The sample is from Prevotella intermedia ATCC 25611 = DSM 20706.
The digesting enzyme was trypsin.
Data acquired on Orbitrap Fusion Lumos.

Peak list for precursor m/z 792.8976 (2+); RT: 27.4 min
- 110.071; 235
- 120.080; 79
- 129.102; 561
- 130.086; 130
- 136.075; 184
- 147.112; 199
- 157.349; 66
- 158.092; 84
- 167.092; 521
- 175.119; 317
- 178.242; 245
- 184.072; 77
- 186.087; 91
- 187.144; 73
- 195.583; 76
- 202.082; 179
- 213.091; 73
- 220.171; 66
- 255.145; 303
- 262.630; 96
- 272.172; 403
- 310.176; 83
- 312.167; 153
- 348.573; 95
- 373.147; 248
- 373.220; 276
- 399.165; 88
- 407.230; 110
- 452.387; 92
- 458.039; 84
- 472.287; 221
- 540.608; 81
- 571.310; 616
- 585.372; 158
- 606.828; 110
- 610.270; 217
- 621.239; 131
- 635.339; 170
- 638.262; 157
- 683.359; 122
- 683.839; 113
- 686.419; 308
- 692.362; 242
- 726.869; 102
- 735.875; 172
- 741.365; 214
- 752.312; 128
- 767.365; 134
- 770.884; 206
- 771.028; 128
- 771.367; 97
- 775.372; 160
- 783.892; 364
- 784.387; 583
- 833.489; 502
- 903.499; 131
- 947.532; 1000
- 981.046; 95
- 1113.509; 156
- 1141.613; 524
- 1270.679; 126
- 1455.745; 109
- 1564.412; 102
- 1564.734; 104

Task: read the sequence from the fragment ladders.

Taking the precursor at m/z 792.8976 with its charge of 2+, we get a neutral mass of 1583.781 Da.

y series, read from the C-terminus, beginning at water plus a proton (19.018):
y1 175.119: +156.101 = R
y2 272.172: +97.053 = P
y3 373.220: +101.048 = T
y4 472.287: +99.067 = V
y5 585.372: +113.085 = L/I
y6 686.419: +101.047 = T
y7 833.489: +147.070 = F
y8 947.532: +114.043 = N
y9 1141.613: +194.081 = H(+57.02)
Between the last y ion and the whole peptide (MH+): 443.17 = unidentified residues

b series read N-terminus first; origin at a proton (1.007):
b2 202.082: +201.075 = maybe N + S; order not shown
b4 373.147: +171.065 = maybe G + N; order not shown
b6 638.262: +265.115 = maybe H + Q; order not shown
b7 752.312: +114.050 = N
b 1113.509: +361.197 = unidentified residues

The complement of y 1141.613 lies 71.04 from b 373.147: A

Sequence with mass gaps: [201.075][171.065]AH[Carbamidomethyl]NFTLVTPR. Read L as L or I.

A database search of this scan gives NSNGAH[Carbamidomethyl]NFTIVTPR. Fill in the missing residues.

- NS: calculated 201.075, observed 201.075
- NG: calculated 171.064, observed 171.065
Whole peptide: calculated 1583.780 Da, measured 1583.781.

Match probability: 0.90
Marked peaks:
ion	m/z
y(1)+	175.119
y(2)+	272.172
y(3)+	373.220
y(4)+	472.287
y(5)+	585.372
y(6)+	686.419
y(7)+	833.489
y(8)+	947.532
y(9)+	1141.613
y(9)++	571.310
y(10)++	606.828
y(11)++	635.339
y(12)++	692.362
y(13)++	735.875
b(2)+	202.082
b(4)+	373.147
b(6)+	638.262
b(7)+	752.312
b(10)+	1113.509
y(1)-NH3+	158.092
y(2)-NH3+	255.145
y(12)-H2O++	683.359
y(13)-H2O++	726.869
b(2)-H2O+	184.072
b(6)-NH3+	621.239
a(6)+	610.270
parent-H2O++	783.892
parent-NH3++	784.387
immonium H	110.071
immonium F	120.080